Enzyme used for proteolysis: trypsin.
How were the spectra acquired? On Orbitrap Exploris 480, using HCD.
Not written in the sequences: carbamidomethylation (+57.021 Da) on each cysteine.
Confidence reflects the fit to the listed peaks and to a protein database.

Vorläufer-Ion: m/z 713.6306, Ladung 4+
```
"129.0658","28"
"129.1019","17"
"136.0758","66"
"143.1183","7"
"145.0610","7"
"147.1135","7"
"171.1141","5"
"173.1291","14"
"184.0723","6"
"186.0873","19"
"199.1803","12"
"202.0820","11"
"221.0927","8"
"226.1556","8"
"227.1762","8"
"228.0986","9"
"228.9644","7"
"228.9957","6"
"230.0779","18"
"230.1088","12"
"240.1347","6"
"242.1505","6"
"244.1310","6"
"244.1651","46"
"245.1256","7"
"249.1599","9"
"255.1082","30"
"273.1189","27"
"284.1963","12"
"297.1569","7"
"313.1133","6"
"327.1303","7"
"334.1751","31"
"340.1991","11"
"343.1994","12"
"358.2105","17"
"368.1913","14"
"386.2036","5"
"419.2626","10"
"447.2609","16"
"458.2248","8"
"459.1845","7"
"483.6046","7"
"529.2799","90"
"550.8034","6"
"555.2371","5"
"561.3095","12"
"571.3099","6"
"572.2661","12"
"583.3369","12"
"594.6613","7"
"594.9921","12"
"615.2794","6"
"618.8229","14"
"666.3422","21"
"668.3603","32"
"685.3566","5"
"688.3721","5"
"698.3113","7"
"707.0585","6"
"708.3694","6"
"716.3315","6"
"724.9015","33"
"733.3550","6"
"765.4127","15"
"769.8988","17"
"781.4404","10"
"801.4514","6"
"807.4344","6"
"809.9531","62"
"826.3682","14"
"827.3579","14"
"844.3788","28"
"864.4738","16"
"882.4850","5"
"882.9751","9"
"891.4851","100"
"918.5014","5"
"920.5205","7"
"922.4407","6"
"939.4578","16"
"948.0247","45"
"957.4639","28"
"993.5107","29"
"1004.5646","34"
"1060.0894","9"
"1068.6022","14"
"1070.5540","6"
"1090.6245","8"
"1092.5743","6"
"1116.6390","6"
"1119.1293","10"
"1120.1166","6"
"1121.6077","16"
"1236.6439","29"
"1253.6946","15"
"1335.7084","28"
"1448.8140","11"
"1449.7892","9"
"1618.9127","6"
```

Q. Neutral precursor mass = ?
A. Applying (m/z − 1.00728) × 4 yields 2850.493 Da.

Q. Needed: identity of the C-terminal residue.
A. K = lysine.

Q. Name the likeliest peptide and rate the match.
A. AGGSINDTQLIYGIIVDKEVVHPGMPK, probability 99%

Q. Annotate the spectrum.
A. 129.0658 = b2; 129.1019 = y1-H2O; 136.0758 = imm(Y); 143.1183 = int GI-CO; 145.0610 = int GS; 147.1135 = y1; 171.1141 = int GI; 184.0723 = int GGS-H2O; 186.0873 = b3; 199.1803 = int LI-CO; 202.0820 = int GGS; 221.0927 = int YG; 226.1556 = y2-H2O; 227.1762 = int LI; 230.0779 = int ND; 242.1505 = int QL; 244.1310 = int DK; 244.1651 = y2; 245.1256 = a4; 255.1082 = b4-H2O; 273.1189 = b4; 284.1963 = int GII; 334.1751 = int IYG; 343.1994 = int TQL; 358.2105 = a5; 368.1913 = b5-H2O; 386.2036 = b5; 447.2609 = int LIYG; 458.2248 = int DTQL; 459.1845 = int NDTQ; 483.6046 = y13^3; 529.2799 = y5; 561.3095 = y10^2; 594.6613 = y16^3; 594.9921 = y16^3 isotope; 615.2794 = b7; 618.8229 = y11^2; 666.3422 = y6; 668.3603 = y12^2; 698.3113 = b8-H2O; 716.3315 = b8; 724.9015 = y13^2; 765.4127 = y7; 781.4404 = y14^2; 801.4514 = y15-NH3^2; 807.4344 = b23^3; 809.9531 = y15^2; 826.3682 = b9-H2O; 827.3579 = b9-NH3; 844.3788 = b9; 864.4738 = y8; 882.4850 = y16-H2O^2; 882.9751 = y16-NH3^2; 891.4851 = y16^2; 939.4578 = b10-H2O; 948.0247 = y17^2; 957.4639 = b10; 993.5107 = y9; 1004.5646 = y18^2; 1060.0894 = y19-NH3^2; 1068.6022 = y19^2; 1070.5540 = b11; 1119.1293 = y20^2; 1121.6077 = y10; 1236.6439 = y11; 1335.7084 = y12; 1448.8140 = y13; 1618.9127 = y15

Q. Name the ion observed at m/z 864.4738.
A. m/z 864.4738 is assigned as y8, that is, the last 8 residues (VVHPGMPK), charge 1+.

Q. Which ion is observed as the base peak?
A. m/z 891.4851 = y16^2; the last 16 residues (YGIIVDKEVVHPGMPK), charge 2+.